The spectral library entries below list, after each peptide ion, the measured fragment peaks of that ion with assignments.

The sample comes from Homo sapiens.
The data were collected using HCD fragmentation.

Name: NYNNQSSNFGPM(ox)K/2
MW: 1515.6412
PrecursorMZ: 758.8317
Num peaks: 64
101.072 6 imm Q
120.082 7 imm F
129.066 16
129.103 6 y1-H2O
130.087 5 y1-NH3
136.076 62 imm Y
146.061 15
147.113 15 y1
191.082 5
196.985 14
196.989 91
212.067 4
229.094 5 internal-NN
233.093 19
239.096 5
240.099 6
245.096 5 internal-PM(ox)
250.119 100 a2
261.088 16 b2-NH3
277.131 4
278.114 49 b2
294.149 6 y2
299.062 14
327.204 15 y3-CH4SO
358.104 12
359.030 5
375.131 22 b3-NH3
384.225 30 y4-CH4SO
391.202 44 y3
392.158 18 b3
448.224 54 y4
461.180 4
489.175 4 b4-NH3
506.201 7 b4
531.294 20 y5-CH4SO
583.178 4
595.293 29 y5
600.207 5
645.339 7 y6-CH4SO
692.310 5 y6-NH3
698.289 5
698.993 4
709.335 13 y6
732.369 20 y7-CH4SO
740.694 5
740.861 6
741.031 15
751.361 5
796.368 34 y7
811.379 5
819.401 46 y8-CH4SO
865.389 4 y8-H2O
880.019 5
883.400 68 y8
930.434 13
947.458 7 y9-CH4SO
994.432 7 y9-NH3
1011.460 14 y9
1061.506 27 y10-CH4SO
1125.500 20 y10
1158.520 7
1175.549 33 y11-CH4SO
1222.516 12 y11-NH3
1239.548 26 y11
Confidence: 99%

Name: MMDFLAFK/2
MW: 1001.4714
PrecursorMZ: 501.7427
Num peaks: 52
70.066 2
72.081 7
74.061 2
84.081 9 imm K-NH3
86.097 20 imm L/I
88.040 1 imm D
104.053 100 imm M
106.049 2
110.071 2
120.081 14 imm F
129.102 10 y1-H2O
130.086 7 y1-NH3
136.076 1
140.419 1
142.068 16
147.112 12 y1
166.084 1
169.097 1
170.063 2
171.113 1
186.123 8
187.089 66
189.085 2
190.071 11
201.123 2
211.262 1
235.092 39 a2
237.088 2
246.062 2
247.073 5 internal-MD
261.159 2 internal-FL
263.085 5 b2
263.103 6 internal-DF
276.171 2 y2-H2O
294.181 29 y2
332.195 4 internal-FLA
352.701 1
365.217 15 y3
376.186 18 internal-DFL
378.115 2 b3
394.142 8 internal-MDF
447.223 12 internal-DFLA
477.739 2
478.302 8 y4
578.264 2
625.367 8 y5
649.312 1
740.396 30 y6
867.475 1
871.435 17 y7
872.449 9
873.432 2
Confidence: 99%

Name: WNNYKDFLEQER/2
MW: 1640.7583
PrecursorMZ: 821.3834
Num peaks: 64
129.102 11
130.065 12
132.080 9
136.075 9 imm Y
158.059 6
158.092 3 y1-NH3
159.091 34 imm W
169.076 5
170.059 16
175.118 29 y1
187.086 6
212.065 5
214.097 13
229.092 7 internal-NN
250.118 11 internal-NY-CO
272.101 2
278.112 6 internal-NY
284.101 42 b2-NH3
292.164 5 internal-YK
301.128 42 b2
304.160 7 y2
375.128 2
381.115 10
389.180 6
392.155 5 internal-NNY
398.141 12 b3-NH3
415.169 19 b3
432.218 41 y3
486.199 3
499.160 3
504.205 2
516.187 14
527.282 3
532.768 8 y8++
533.207 10
533.280 3
543.254 5 y4-H2O
550.240 6 a4
551.234 2
561.264 39 y4
578.233 7 b4
614.304 6 y9++
635.281 3
662.811 5 y10-NH3++
663.314 7 y10-NH3++ 13C
671.322 16 y10++
674.344 41 y5
719.833 8 y11-NH3++
728.346 14 y11++
733.831 6
787.308 3
803.879 3
804.359 15
812.871 23 precursor-NH3++
919.419 6 y7-NH3
936.437 100 y7
1064.531 60 y8
1076.530 2
1227.595 21 y9
1341.631 13 y10
1342.652 11
1438.643 5 y11-NH3
1466.620 2
1467.688 3
Confidence: 99%